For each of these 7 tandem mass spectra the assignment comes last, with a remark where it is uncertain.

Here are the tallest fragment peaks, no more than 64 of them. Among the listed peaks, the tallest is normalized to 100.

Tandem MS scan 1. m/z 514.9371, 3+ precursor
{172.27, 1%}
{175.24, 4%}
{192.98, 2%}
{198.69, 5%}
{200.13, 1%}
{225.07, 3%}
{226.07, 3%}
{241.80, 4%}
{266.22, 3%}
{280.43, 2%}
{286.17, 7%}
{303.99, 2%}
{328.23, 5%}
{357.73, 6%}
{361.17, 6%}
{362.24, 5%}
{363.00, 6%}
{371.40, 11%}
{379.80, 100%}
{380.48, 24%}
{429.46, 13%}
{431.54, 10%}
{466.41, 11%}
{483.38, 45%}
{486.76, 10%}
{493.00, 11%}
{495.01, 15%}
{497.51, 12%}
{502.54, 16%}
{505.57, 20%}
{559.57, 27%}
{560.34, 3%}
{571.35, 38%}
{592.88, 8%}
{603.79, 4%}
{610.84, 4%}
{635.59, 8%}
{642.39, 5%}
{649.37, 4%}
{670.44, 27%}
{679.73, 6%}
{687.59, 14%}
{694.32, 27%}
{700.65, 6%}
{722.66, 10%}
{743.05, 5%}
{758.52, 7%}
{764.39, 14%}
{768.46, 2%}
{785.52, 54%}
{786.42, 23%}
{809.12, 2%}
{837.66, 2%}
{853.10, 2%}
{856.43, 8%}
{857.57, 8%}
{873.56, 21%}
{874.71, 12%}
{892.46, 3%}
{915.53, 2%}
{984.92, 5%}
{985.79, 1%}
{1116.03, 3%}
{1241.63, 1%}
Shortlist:
1) REE[+14.0157]AAVDAQQQKR (prob. 40%)
2) RE[+14.0157]EAAVDAQQQKR (prob. 40%)
3) R[+14.0157]EEAAVDAQQQKR (prob. 5%)
Explained peaks for the leading candidate:
* 175.24 = y1+
* 280.43 = y4++
* 379.80 = y6++
* 431.54 = y3+
* 483.38 = b4-NH3+
* 486.76 = y8++
* 493.00 = b9++
* 559.57 = y4+
* 571.35 = b5+
* 670.44 = b6+
* 687.59 = y5+
* 694.32 = y12++
* 758.52 = y6+
* 768.46 = b7-NH3+
* 785.52 = b7+
* 786.42 = b7+ isotope
* 856.43 = b8+
* 873.56 = y7+
* 874.71 = y7+ isotope

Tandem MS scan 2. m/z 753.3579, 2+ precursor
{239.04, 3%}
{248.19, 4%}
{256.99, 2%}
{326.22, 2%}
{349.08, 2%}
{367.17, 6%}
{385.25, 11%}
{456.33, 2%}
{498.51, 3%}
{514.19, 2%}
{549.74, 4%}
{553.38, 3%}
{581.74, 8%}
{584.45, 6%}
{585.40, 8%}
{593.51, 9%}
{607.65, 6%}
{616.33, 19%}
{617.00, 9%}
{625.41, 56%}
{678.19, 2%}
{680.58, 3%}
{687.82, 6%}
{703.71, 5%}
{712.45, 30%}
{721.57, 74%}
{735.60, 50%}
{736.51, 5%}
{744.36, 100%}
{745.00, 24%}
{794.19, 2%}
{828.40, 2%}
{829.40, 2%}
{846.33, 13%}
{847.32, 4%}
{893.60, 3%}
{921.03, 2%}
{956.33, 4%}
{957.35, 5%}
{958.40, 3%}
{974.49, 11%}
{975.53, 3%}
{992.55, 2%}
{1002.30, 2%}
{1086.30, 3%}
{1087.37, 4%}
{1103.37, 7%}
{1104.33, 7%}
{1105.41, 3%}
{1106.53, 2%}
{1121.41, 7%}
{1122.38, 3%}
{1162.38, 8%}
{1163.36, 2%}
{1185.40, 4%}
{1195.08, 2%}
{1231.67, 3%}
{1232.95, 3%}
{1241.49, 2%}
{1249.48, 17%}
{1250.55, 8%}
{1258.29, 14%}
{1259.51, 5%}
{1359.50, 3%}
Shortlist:
1) LE[+14.0157]SGMQNM[+15.9949]SIHTK (prob. 90%)
Explained peaks:
* 239.04 = b2-H2O+
* 248.19 = y2+
* 256.99 = b2+
* 326.22 = b3-H2O+
* 367.17 = y3-H2O+
* 385.25 = y3+
* 514.19 = b5-H2O+
* 553.38 = y9++
* 581.74 = y10++
* 585.40 = y5+
* 616.33 = y11-H2O++
* 625.41 = y11++
* 744.36 = precursor-H2O++
* 828.40 = y7-H2O+
* 829.40 = y7-NH3+
* 846.33 = y7+
* 847.32 = y7+ isotope
* 956.33 = y8-H2O+
* 957.35 = y8-NH3+
* 958.40 = y8-NH3+ isotope
* 974.49 = y8+
* 975.53 = y8+ isotope
* 1087.37 = y9-H2O+
* 1103.37 = b10-H2O+
* 1121.41 = b10+
* 1122.38 = b10+ isotope
* 1162.38 = y10+
* 1163.36 = y10+ isotope
* 1241.49 = b11-NH3+
* 1249.48 = y11+
* 1250.55 = y11+ isotope
* 1258.29 = b11+
* 1359.50 = b12+

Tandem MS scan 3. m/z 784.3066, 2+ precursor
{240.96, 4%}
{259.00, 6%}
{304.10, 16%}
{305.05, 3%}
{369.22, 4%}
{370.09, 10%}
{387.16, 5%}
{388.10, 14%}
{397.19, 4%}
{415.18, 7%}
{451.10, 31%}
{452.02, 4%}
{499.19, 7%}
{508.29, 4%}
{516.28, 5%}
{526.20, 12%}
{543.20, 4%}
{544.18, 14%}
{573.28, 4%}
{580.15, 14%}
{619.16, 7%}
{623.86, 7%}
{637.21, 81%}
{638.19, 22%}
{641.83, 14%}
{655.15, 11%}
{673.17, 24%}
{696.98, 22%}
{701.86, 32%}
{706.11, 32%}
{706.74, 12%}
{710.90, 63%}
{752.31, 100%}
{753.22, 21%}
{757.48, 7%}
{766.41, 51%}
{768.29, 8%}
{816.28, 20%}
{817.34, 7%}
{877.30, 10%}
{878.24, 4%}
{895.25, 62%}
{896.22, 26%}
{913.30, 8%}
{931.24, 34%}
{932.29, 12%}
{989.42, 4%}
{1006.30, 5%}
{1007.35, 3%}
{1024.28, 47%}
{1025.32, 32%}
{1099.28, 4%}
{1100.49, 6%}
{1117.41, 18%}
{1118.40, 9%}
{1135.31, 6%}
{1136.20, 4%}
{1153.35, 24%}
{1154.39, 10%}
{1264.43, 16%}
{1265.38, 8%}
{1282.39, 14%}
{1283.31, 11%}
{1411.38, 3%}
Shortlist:
1) GVEEEEE[+14.0157]DGEM[+15.9949]RE (prob. 90%)
Explained peaks:
* 304.10 = y2+
* 387.16 = a4+
* 397.19 = b4-H2O+
* 415.18 = b4+
* 451.10 = y3+
* 452.02 = y3+ isotope
* 516.28 = a5+
* 526.20 = b5-H2O+
* 544.18 = b5+
* 580.15 = y4+
* 619.16 = y5-H2O+
* 637.21 = y5+
* 638.19 = y5+ isotope
* 641.83 = y10++
* 655.15 = b6-H2O+
* 673.17 = b6+
* 706.11 = y11++
* 710.90 = b12++
* 752.31 = y6+
* 753.22 = y6+ isotope
* 816.28 = b7+
* 817.34 = b7+ isotope
* 877.30 = y7-H2O+
* 895.25 = y7+
* 896.22 = y7+ isotope
* 913.30 = b8-H2O+
* 931.24 = b8+
* 932.29 = b8+ isotope
* 1006.30 = y8-H2O+
* 1024.28 = y8+
* 1025.32 = y8+ isotope
* 1099.28 = b10-H2O+
* 1117.41 = b10+
* 1118.40 = b10+ isotope
* 1135.31 = y9-H2O+
* 1136.20 = y9-H2O+ isotope
* 1153.35 = y9+
* 1154.39 = y9+ isotope
* 1264.43 = b11+ or y10-H2O+
* 1282.39 = y10+
* 1283.31 = y10+ isotope
* 1411.38 = y11+

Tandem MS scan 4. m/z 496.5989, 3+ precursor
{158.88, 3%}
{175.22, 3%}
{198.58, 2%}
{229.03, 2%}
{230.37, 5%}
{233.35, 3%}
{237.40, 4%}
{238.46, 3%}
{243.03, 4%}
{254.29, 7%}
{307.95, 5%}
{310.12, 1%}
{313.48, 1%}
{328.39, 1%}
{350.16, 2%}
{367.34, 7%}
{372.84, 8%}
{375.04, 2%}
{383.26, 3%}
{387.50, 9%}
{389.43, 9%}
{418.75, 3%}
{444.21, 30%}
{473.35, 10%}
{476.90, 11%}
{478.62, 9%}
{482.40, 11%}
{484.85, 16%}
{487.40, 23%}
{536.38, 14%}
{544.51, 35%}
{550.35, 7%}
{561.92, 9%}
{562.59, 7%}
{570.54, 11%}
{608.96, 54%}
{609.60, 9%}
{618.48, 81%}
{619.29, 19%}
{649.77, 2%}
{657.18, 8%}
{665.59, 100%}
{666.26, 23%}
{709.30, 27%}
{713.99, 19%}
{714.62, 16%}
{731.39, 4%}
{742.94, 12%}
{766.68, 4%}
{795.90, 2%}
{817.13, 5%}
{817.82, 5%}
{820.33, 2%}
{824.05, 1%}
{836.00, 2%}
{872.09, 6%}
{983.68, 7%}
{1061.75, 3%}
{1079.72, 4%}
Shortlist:
1) ASLENSLREVE[+14.0157]AR (prob. 75%)
2) ASLENSLRE[+14.0157]VEAR (prob. 15%)
Explained peaks for the leading candidate:
* 158.88 = b2+
* 175.22 = y1+
* 254.29 = b3-H2O+
* 383.26 = b4-H2O+
* 387.50 = y6++
* 389.43 = y3+
* 444.21 = y7++ or y11+++
* 473.35 = y12+++
* 487.40 = y8++
* 544.51 = y9++
* 550.35 = b10++
* 608.96 = y10++
* 665.59 = y11++
* 709.30 = y12++

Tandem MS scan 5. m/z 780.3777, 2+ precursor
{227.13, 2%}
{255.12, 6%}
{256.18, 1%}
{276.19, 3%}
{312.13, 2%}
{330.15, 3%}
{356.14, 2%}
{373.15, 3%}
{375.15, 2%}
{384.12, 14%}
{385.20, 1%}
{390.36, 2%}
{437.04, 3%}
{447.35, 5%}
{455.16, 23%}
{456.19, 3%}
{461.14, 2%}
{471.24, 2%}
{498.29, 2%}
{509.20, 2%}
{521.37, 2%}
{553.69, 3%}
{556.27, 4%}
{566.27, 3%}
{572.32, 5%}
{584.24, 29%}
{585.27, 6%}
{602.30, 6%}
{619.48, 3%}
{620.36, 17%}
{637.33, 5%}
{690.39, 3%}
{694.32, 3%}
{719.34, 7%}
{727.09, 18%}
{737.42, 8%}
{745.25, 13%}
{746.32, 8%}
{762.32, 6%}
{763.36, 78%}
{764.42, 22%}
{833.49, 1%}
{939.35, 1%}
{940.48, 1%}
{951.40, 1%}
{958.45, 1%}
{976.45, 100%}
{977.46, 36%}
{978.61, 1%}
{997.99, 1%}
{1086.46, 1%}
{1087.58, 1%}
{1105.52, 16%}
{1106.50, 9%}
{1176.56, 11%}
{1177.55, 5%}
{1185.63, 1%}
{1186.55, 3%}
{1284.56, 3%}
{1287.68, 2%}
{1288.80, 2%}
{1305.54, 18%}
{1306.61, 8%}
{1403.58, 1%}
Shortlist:
1) [+26.0157]-VEEAEPEEFVVEK (prob. 85%)
Explained peaks:
* 227.13 = a2+
* 255.12 = b2+
* 276.19 = y2+
* 356.14 = a3+
* 375.15 = y3+
* 384.12 = b3+
* 385.20 = b3+ isotope
* 437.04 = b4-H2O+
* 455.16 = b4+
* 553.69 = y9++
* 556.27 = a5+
* 566.27 = b5-H2O+
* 584.24 = b5+
* 585.27 = b5+ isotope
* 939.35 = b8+
* 976.45 = y8+
* 977.46 = y8+ isotope
* 1086.46 = b9+
* 1105.52 = y9+
* 1106.50 = y9+ isotope
* 1176.56 = y10+
* 1177.55 = y10+ isotope
* 1284.56 = b11+
* 1305.54 = y11+
* 1306.61 = y11+ isotope

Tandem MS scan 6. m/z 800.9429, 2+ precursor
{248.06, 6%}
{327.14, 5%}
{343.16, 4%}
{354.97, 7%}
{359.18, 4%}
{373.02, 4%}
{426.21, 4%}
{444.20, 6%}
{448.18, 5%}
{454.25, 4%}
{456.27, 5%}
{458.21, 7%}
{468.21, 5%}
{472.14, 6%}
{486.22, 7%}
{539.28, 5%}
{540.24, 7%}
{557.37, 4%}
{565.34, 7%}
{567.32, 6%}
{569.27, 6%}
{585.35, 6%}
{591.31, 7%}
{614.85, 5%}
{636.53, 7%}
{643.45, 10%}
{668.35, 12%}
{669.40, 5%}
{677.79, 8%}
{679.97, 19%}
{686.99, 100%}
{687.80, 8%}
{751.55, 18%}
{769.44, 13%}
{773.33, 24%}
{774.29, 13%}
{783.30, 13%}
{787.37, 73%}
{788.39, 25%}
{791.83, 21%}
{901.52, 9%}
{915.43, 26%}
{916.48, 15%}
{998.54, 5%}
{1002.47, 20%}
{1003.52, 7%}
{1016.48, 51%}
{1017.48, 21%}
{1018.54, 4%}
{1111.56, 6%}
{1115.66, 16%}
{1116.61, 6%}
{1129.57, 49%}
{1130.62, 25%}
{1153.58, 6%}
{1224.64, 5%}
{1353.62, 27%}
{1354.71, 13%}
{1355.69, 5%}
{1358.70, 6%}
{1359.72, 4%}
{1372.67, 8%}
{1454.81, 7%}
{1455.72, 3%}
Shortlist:
1) VESGVLTKPVE[+14.0157]AETK (prob. 90%)
Explained peaks:
* 248.06 = y2+
* 354.97 = b4-H2O+
* 359.18 = y3-H2O+
* 373.02 = b4+
* 444.20 = a5+
* 448.18 = y4+
* 454.25 = b5-H2O+
* 458.21 = y8++
* 472.14 = b5+
* 557.37 = a6+
* 565.34 = y10++
* 567.32 = b6-H2O+
* 585.35 = b6+
* 591.31 = y5+
* 614.85 = y11++
* 643.45 = y12++
* 668.35 = b7-H2O+ or b13-H2O++
* 677.79 = y13-H2O++ or b13++
* 686.99 = y13++
* 751.55 = y14++
* 787.37 = y7+
* 788.39 = y7+ isotope
* 791.83 = precursor-H2O++
* 915.43 = y8+
* 916.48 = y8+ isotope
* 998.54 = y9-H2O+
* 1016.48 = y9+
* 1017.48 = y9+ isotope
* 1111.56 = y10-H2O+
* 1129.57 = y10+
* 1130.62 = y10+ isotope
* 1153.58 = b11+
* 1224.64 = b12+
* 1353.62 = b13+
* 1372.67 = y13+
* 1454.81 = b14+
* 1455.72 = b14+ isotope

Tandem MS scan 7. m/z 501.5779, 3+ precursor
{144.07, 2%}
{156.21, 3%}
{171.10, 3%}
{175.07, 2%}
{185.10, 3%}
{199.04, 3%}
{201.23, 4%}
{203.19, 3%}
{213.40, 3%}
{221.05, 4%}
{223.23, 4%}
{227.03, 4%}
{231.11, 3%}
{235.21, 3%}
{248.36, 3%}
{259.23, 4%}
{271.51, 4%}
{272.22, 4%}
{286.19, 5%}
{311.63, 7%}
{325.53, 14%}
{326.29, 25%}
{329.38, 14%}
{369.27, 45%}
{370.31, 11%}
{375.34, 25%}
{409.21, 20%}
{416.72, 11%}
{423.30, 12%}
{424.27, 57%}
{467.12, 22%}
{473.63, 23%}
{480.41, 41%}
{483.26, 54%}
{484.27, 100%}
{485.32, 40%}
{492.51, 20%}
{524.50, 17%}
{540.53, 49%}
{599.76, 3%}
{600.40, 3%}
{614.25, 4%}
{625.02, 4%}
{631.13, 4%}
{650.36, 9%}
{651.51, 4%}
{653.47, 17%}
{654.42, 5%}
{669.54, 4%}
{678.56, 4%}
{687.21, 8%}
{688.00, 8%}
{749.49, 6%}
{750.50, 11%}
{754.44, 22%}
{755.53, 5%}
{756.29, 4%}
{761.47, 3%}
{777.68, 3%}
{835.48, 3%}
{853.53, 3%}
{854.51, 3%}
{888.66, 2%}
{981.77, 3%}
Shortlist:
1) [+26.0157]-FLHPEVTETM[+15.9949]EK (prob. 85%)
Explained peaks:
* 375.34 = b6++
* 416.72 = b7-H2O++
* 423.30 = y3+
* 424.27 = b3+
* 524.50 = y4+
* 540.53 = y9++
* 650.36 = b5+
* 651.51 = b5+ isotope
* 653.47 = y5+
* 654.42 = y5+ isotope
* 749.49 = b6+
* 754.44 = y6+
* 755.53 = y6+ isotope
* 853.53 = y7+

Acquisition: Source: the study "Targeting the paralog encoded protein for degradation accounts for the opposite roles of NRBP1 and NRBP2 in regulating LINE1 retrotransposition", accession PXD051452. Sample organism: Homo sapiens. The study asks how the paralogous pseudokinases NRBP1 and NRBP2 regulate LINE1 retrotransposition. Endogenous NRBP1/2 was immunoprecipitated from MCF-7 cells with an antibody recognising both proteins and compared with a normal rabbit IgG control, in three replicates, to define the interactome. Digested with trypsin. The fragment scans are low resolution (about ±0.5 m/z).